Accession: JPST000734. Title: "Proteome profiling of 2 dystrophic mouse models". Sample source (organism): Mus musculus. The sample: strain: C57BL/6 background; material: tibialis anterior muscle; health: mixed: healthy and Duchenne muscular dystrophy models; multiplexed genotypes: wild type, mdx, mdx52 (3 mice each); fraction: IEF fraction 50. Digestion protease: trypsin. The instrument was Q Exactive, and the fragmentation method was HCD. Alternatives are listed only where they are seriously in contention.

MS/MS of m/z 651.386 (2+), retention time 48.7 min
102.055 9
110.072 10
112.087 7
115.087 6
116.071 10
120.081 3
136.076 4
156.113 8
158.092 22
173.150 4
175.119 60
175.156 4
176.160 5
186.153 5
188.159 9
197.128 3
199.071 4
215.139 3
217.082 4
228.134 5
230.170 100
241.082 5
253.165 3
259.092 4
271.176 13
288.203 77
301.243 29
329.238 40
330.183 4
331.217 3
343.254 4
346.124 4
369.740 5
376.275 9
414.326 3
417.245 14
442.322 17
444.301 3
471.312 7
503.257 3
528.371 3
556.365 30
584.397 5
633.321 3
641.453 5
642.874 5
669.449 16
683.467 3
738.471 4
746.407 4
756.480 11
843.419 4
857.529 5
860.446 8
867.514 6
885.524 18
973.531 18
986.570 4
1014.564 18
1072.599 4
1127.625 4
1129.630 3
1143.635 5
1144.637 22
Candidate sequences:
  [+229.1629]-VLNLSEELR (prob. 0.99)
Elemental formula: C54[13C]4H101N14[15N]O18
Explained intensity: 78%
Bond coverage: 8 of 8
Neutral mass: 1300.757 Da
Fragment assignments: {"175.119": "y_1", "288.203": "y_2", "417.245": "y_3", "633.321": "y_5", "746.407": "y_6", "860.446": "y_7", "973.531": "y_8", "329.238": "b_1", "442.322": "b_2", "556.365": "b_3", "669.449": "b_4", "756.480": "b_5", "885.524": "b_6", "1014.564": "b_7", "158.092": "y_1-NH3", "271.176": "y_2-NH3", "843.419": "y_7-NH3", "738.471": "b_5-H2O", "867.514": "b_6-H2O", "301.243": "a_1", "414.326": "a_2", "528.371": "a_3", "641.453": "a_4", "857.529": "a_6", "986.570": "a_7", "642.874": "p-NH3++", "199.071": "int(SE-H2O)", "217.082": "int(SE)", "228.134": "int(LN)", "241.082": "int(EE-H2O)", "259.092": "int(EE)", "346.124": "int(SEE)", "102.055": "imm(E)", "112.087": "imm(R-NH3)", "230.170": "whole tag"}